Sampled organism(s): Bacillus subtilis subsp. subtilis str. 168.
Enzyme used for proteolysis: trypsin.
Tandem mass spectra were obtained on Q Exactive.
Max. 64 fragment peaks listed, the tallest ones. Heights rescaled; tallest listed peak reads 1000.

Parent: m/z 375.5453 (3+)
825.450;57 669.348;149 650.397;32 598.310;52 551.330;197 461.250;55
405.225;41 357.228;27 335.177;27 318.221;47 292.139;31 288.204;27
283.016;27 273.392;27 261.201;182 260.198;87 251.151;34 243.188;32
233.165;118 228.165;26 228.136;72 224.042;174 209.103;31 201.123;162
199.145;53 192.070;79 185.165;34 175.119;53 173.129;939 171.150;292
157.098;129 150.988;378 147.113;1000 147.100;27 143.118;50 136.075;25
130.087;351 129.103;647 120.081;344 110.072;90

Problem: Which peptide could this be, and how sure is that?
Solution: SLVGVAHAGWK
Match probability: 99%

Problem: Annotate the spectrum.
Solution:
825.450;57[?] 669.348;149[y6] 650.397;32[?] 598.310;52[y5] 551.330;197[?] 461.250;55[y4]
405.225;41[?] 357.228;27[?] 335.177;27[y6++] 318.221;47[?] 292.139;31[?] 288.204;27[?]
283.016;27[?] 273.392;27[?] 261.201;182[?] 260.198;87[?] 251.151;34[?] 243.188;32[?]
233.165;118[?] 228.165;26[?] 228.136;72[internal GVA] 224.042;174[?] 209.103;31[internal AH] 201.123;162[b2]
199.145;53[?] 192.070;79[?] 185.165;34[?] 175.119;53[?] 173.129;939[a2] 171.150;292[?]
157.098;129[internal VG] 150.988;378[?] 147.113;1000[y1] 147.100;27[?] 143.118;50[?] 136.075;25[?]
130.087;351[y1-NH3] 129.103;647[y1-H2O] 120.081;344[?] 110.072;90[immonium H]